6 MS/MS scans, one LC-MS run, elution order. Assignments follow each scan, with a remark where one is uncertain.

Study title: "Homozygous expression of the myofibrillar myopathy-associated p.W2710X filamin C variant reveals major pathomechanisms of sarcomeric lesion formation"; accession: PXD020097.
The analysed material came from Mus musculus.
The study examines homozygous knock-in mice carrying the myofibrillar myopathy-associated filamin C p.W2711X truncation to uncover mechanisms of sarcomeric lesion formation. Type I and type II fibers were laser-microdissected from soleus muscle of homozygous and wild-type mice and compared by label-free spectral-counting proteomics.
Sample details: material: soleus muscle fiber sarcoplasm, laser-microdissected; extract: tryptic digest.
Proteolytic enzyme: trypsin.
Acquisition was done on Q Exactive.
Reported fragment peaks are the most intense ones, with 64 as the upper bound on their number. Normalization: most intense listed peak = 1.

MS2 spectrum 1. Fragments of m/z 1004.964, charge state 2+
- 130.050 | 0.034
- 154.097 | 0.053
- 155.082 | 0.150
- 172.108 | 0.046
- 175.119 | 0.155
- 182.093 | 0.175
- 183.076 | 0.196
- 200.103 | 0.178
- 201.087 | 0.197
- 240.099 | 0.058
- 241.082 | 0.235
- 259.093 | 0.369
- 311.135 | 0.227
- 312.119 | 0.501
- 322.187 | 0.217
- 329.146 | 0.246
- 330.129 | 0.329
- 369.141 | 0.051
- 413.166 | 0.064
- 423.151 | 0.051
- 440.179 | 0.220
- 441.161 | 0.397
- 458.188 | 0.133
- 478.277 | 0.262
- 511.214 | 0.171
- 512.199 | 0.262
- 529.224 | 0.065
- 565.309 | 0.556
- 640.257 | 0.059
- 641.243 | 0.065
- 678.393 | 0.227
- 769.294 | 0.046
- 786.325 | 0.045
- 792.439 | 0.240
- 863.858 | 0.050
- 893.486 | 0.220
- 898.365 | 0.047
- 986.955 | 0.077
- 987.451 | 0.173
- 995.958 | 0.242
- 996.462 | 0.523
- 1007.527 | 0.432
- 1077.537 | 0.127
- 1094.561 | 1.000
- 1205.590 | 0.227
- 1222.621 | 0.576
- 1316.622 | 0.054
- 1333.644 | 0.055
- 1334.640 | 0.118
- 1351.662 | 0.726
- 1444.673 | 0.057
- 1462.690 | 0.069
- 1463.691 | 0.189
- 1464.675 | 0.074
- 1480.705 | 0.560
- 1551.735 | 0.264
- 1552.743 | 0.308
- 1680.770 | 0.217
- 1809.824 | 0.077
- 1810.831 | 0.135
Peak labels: a2 at 172.108, y1 at 175.119, b2-18 at 182.093, b2-17 at 183.076, b2 at 200.103, internal AE at 201.087, internal EE-18 at 241.082, internal EE at 259.093, b3-18 at 311.135, b3-17 at 312.119, y2 at 322.187, b3 at 329.146, internal AEE at 330.129, b4-18 at 440.179, b4-17 at 441.161, b4 at 458.188, y3 at 478.277, b5-18 at 511.214, b5-17 at 512.199, b5 at 529.224, y4 at 565.309, b6-18 at 640.257, b6-17 at 641.243, y5 at 678.393, b7-18 at 769.294, y6 at 792.439, y7 at 893.486, parent-18^2 at 995.958, parent-18^2 isotope at 996.462, y8 at 1007.527, y9-17 at 1077.537, y9 at 1094.561, y10-17 at 1205.590, y10 at 1222.621, y11-18 at 1333.644, y11-17 at 1334.640, y11 at 1351.662, y12-18 at 1462.690, y12 at 1480.705, y13 at 1551.735, y13 isotope at 1552.743, y14 at 1680.770, y15 at 1809.824, y15 isotope at 1810.831
Possible sequences:
1. QAEEAEEQSNTNLSK(+27.99)FR, probability 0.90
Explained intensity: 90% | Precursor neutral mass: 2007.913 Da | Order taken from the database: Q1-A2

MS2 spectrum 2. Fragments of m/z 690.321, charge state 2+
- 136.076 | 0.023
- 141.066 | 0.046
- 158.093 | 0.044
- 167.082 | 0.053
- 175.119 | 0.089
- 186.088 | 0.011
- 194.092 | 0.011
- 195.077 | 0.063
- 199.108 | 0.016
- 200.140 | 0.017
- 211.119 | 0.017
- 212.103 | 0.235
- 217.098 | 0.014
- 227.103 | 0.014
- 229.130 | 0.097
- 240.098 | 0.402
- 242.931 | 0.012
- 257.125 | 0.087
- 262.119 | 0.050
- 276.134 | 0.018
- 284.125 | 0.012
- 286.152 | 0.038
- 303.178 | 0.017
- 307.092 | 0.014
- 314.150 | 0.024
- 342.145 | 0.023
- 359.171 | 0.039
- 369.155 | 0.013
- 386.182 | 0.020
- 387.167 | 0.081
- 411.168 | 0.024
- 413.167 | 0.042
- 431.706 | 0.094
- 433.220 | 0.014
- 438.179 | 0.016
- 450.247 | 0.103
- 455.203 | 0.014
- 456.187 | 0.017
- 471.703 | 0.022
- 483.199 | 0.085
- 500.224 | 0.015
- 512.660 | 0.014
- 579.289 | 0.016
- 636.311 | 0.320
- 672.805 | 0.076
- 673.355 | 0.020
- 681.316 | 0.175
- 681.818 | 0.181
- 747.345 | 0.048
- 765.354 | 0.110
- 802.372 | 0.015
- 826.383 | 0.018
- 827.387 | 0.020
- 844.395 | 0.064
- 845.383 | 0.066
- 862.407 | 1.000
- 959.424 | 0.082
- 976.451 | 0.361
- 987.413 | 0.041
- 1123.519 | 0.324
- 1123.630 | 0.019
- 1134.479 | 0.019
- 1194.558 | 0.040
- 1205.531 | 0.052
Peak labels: a1 at 158.093, y1 at 175.119, b1 at 186.088, internal PE-28 at 199.108, internal NP at 212.103, internal PE at 227.103, a2 at 229.130, b2-17 at 240.098, b2 at 257.125, internal FN at 262.119, internal FQ at 276.134, internal PEG at 284.125, y2-17 at 286.152, y2 at 303.178, internal FNP at 359.171, b3-18 at 386.182, b3-17 at 387.167, internal PEGE at 413.167, y7^2 at 431.706, y3-17 at 433.220, y3 at 450.247, b4-18 at 500.224, y4 at 579.289, y5 at 636.311, parent-18^2 at 681.316, parent-18^2 isotope at 681.818, y6-18 at 747.345, y6 at 765.354, y7-18 at 844.395, y7-17 at 845.383, y7 at 862.407, y8-17 at 959.424, y8 at 976.451, y9 at 1123.519, y10 at 1194.558, b10 at 1205.531
Possible sequences:
1. (+57.02)-QAFNPEGEFQR, probability 0.85
2. other, probability 0.15
Explained intensity: 85% | Precursor neutral mass: 1378.627 Da | Order taken from the database: none

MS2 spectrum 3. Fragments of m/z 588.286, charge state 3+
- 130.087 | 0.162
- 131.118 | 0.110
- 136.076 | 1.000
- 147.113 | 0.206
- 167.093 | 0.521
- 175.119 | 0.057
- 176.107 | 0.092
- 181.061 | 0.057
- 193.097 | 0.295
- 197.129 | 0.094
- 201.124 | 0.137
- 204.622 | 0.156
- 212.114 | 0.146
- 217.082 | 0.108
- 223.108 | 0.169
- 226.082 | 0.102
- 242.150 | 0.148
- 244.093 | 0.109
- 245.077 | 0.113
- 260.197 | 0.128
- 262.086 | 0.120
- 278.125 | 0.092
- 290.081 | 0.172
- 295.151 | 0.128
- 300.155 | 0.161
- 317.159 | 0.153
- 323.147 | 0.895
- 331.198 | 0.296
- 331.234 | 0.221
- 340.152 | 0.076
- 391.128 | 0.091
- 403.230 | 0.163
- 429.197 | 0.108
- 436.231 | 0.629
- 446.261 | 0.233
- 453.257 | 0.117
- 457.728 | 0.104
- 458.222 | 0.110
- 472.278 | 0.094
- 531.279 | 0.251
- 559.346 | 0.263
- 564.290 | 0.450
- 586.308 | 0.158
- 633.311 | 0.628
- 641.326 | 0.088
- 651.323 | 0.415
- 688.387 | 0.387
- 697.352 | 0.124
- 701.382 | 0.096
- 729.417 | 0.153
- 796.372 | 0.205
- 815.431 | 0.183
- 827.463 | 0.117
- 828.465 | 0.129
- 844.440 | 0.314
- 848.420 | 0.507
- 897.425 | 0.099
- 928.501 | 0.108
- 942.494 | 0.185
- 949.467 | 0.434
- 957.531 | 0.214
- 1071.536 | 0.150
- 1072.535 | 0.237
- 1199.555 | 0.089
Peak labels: y1-17 at 130.087, immonium Y at 136.076, y1 at 147.113, a1 at 167.093, internal QI at 242.150, y2 at 260.197, internal TC(+57.02) at 262.086, internal C(+57.02)E at 290.081, a2 at 295.151, internal IDA at 300.155, b5-18^2 at 317.159, b2 at 323.147, y3 at 331.234, internal TC(+57.02)E at 391.128, internal EIDA at 429.197, b3 at 436.231, y4 at 446.261, b7^2 at 458.222, y5 at 559.346, b4 at 564.290, b5-18 at 633.311, b5 at 651.323, y6 at 688.387, b6-18 at 796.372, y7 at 848.420, b7-18 at 897.425, y8 at 949.467, y10 at 1199.555
Possible sequences:
1. (+57.02)-HQIQSYTC(+57.02)EIDALK, probability 0.55
2. H(+57.02)QIQSYTC(+57.02)EIDALK, probability 0.15
3. other, probability 0.30
Positional isomers that this scan does not fully resolve.
Precursor neutral mass: 1761.836 Da

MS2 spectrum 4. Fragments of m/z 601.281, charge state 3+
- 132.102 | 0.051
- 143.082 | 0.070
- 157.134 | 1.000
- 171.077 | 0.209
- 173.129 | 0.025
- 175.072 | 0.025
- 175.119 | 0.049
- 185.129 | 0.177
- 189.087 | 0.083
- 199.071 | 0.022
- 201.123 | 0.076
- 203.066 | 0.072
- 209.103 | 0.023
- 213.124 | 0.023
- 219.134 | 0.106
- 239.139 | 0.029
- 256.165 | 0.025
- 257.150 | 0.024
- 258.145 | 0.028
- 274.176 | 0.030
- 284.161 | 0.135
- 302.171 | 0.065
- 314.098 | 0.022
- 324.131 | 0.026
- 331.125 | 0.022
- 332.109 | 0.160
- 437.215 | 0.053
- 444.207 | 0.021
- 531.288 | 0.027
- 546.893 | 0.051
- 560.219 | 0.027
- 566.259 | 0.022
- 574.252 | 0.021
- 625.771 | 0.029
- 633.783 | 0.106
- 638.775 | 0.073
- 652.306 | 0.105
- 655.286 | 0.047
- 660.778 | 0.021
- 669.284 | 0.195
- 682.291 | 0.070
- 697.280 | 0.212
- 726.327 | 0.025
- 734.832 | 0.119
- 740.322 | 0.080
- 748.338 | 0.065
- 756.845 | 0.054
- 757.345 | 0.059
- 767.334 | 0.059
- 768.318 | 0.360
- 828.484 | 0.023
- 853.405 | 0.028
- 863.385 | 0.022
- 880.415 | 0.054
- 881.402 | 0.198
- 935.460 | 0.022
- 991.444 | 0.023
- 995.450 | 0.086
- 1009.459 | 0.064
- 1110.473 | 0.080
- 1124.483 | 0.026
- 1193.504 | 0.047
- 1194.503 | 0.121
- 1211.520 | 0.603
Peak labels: nothing assigned
Possible sequences: not identified
Precursor neutral mass: 1800.821 Da

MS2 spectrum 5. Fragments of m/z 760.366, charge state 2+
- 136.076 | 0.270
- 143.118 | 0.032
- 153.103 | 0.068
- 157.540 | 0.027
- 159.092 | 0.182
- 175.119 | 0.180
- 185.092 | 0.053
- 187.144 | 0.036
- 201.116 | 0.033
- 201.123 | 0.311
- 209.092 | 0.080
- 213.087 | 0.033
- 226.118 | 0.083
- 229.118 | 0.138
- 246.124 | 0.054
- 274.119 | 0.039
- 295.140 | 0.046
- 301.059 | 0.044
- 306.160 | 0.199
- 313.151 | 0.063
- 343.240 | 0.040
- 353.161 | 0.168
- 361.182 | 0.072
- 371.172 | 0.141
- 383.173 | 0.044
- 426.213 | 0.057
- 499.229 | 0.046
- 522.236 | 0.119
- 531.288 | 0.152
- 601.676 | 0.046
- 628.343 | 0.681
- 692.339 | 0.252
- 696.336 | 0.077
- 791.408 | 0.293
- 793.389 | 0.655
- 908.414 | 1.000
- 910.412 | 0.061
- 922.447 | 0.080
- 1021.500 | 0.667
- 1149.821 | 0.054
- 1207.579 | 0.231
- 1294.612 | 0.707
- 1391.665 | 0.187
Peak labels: immonium W at 159.092, y1 at 175.119, internal PS at 185.092, internal LS at 201.123, b2 at 226.118, internal ID at 229.118, internal SW-28 at 246.124, internal SW at 274.119, b3-18 at 295.140, y2 at 306.160, b3 at 313.151, internal PSW-18 at 353.161, internal PSW at 371.172, b4 at 499.229, y4 at 522.236, y6 at 692.339, y12^2 at 696.336, y7 at 793.389, y8 at 908.414, y9 at 1021.500, y10 at 1207.579, y11 at 1294.612, y12 at 1391.665
Possible sequences:
1. (+57.02)-APSWIDTGLSEMR, probability 0.75
2. other, probability 0.25
Precursor neutral mass: 1518.717 Da

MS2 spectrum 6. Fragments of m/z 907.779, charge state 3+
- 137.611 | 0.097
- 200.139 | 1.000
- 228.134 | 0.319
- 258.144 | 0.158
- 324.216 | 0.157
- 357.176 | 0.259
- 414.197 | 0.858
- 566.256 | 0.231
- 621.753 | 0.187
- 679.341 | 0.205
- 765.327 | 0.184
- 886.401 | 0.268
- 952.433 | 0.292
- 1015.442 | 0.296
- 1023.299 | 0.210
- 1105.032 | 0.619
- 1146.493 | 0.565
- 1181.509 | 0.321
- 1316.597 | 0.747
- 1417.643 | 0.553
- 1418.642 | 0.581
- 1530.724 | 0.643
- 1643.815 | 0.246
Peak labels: a2 at 200.139, b2 at 228.134, b3 at 357.176, b4 at 414.197, internal PTTEH at 566.256, internal PTTEHL at 679.341, y7 at 886.401, y8 at 1015.442, y19^2 at 1105.032, y9 at 1146.493, y11 at 1316.597, y12 at 1417.643, y12 isotope at 1418.642, y13 at 1530.724, y14 at 1643.815
Possible sequences:
1. (+57.02)-VAEGVPTTEHLLTGLMEGQEYSFR, probability 0.40
2. other, probability 0.60
Precursor neutral mass: 2720.315 Da